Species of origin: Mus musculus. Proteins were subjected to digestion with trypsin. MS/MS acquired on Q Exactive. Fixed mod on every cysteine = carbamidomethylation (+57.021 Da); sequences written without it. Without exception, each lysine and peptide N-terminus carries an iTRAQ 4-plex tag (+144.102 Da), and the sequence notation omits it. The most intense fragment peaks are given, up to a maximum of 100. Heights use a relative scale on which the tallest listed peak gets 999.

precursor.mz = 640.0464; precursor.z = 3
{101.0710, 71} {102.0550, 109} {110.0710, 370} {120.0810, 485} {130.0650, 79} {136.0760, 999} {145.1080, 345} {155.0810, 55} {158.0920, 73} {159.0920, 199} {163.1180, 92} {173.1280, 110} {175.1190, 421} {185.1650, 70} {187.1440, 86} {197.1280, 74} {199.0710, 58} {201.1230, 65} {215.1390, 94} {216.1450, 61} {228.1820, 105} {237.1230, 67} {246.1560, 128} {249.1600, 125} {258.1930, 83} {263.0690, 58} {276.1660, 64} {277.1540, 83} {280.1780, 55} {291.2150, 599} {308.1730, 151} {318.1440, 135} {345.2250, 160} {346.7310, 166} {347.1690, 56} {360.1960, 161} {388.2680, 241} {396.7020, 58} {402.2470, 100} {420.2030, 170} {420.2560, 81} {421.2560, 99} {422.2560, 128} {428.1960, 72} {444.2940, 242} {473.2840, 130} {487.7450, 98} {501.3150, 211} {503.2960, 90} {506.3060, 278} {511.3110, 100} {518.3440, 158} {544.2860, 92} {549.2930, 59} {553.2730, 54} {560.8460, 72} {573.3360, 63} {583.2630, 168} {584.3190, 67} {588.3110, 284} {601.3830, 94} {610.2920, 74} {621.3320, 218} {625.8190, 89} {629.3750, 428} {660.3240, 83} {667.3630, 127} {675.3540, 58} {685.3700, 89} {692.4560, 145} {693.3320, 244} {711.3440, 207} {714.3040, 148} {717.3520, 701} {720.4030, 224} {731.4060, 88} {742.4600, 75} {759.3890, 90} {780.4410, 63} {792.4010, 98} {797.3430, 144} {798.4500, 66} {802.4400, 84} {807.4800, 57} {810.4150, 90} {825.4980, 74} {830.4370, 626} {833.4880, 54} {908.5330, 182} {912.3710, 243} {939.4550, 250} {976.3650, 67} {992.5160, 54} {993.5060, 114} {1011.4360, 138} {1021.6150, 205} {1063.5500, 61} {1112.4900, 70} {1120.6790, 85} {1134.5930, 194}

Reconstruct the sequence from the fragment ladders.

The uncharged mass of the precursor at m/z 640.0464 (3+) is 1917.117 Da.

With water plus a proton (19.018) as the starting point, the y ladder from the C-terminus reads:
y1 291.2150: +272.1972 = K(+144.10)
y2 420.2560: +129.0410 = E
y3 692.4560: +272.2000 = K(+144.10)
y4 807.4800: +115.0240 = D
y5 908.5330: +101.0530 = T
y6 1021.6150: +113.0820 = L/I
y7 1120.6790: +99.0640 = V
Step from the final y ion to the whole peptide (MH+): 797.45 = residues left unassigned

b ions in order from the N-terminus, measured from a proton (1.007):
b1 308.1730: +307.1657 = Y with the terminal +144.10
b2 421.2560: +113.0830 = L/I
b3 584.3190: +163.0630 = Y
b4 685.3700: +101.0510 = T
b5 798.4500: +113.0800 = L/I

YLYTLVITDKEK matches; calculated mass 1917.119 Da. The ladders do not distinguish L from I.

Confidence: 0.99
Fragment ions:
  102.0550 Imm-E
  136.0760 Imm-Y
  145.1080 intact tag
  280.1780 a1+
  291.2150 y1+
  308.1730 b1+
  346.7310 y3++
  402.2470 y2-H2O+
  420.2560 y2+
  421.2560 b2+
  511.3110 y6++
  560.8460 y7++
  584.3190 b3+
  667.3630 b4-H2O+
  685.3700 b4+
  692.4560 y3+
  780.4410 b5-H2O+
  798.4500 b5+
  807.4800 y4+
  908.5330 y5+
  1021.6150 y6+
  1120.6790 y7+